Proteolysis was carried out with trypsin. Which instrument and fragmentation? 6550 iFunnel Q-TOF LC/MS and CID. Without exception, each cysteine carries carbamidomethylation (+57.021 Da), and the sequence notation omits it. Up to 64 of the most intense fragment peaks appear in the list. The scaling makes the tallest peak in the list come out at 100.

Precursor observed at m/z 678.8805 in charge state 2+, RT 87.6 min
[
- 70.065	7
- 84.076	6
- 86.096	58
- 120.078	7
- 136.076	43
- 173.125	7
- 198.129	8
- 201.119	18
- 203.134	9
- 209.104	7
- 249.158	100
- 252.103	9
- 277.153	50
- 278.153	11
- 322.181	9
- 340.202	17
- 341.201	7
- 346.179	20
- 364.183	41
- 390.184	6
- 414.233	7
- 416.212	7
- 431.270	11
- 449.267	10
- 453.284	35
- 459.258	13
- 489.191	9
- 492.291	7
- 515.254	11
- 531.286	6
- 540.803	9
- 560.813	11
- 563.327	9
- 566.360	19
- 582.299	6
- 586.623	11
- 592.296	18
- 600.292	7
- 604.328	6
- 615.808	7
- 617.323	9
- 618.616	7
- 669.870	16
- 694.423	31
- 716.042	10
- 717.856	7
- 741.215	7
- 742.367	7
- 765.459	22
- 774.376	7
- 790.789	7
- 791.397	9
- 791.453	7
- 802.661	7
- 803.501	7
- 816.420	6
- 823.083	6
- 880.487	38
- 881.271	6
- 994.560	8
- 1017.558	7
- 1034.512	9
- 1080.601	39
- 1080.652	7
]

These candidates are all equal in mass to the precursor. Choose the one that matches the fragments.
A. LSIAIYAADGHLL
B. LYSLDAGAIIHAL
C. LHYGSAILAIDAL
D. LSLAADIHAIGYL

Option B, LYSLDAGAIIHAL.

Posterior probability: 99%
Fragment ions: 249.158: a2; 86.096: imm L/I; 277.153: b2; 136.076: imm Y; 364.183: b3; 1080.601: y11; 880.487: y9; 453.284: y4; 694.423: y7; 765.459: y8; 346.179: b3-H2O; 566.360: y5; 592.296: b5; 340.202: y3; 669.870: prec-H2O 2+; 459.258: b4-H2O; 540.803: y11 2+; 791.397: b8; 209.104: HA internal; 1017.558: b10; 604.328: b12-H2O 2+